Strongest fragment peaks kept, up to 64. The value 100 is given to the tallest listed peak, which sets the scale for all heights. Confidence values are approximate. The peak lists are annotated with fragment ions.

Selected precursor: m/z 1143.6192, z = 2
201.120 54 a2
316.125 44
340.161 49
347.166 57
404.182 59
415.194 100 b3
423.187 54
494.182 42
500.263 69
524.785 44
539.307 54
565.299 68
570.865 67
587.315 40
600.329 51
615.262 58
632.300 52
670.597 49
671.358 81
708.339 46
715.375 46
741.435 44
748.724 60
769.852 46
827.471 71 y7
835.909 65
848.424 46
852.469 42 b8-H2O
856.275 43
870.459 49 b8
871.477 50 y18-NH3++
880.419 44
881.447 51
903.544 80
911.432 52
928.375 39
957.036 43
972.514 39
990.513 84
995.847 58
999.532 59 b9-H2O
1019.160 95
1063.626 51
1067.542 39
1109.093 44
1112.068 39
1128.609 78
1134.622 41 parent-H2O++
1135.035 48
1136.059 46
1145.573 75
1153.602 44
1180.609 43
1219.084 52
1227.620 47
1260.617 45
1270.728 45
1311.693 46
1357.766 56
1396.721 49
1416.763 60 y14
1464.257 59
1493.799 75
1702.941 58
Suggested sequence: VEWIAAVTFAAGTAALGYLAYK
How sure: 55%
Competing matches: EFLNKTTHQLLFVRHQFK, probability 10%
Another sequence also explains some of the peaks.
Observed mass: 2285.224 Da

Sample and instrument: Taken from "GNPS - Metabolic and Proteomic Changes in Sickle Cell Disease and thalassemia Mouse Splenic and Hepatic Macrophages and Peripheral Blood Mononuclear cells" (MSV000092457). The specimen is from Mus musculus. Conditions of this sample: material: spleen macrophages; health: beta-thalassemia; genotype: Hbbth3/+ (heterozygous beta1/beta2 globin deletion). The peptides result from digestion with trypsin. Acquisition instrument: timsTOF Pro 2.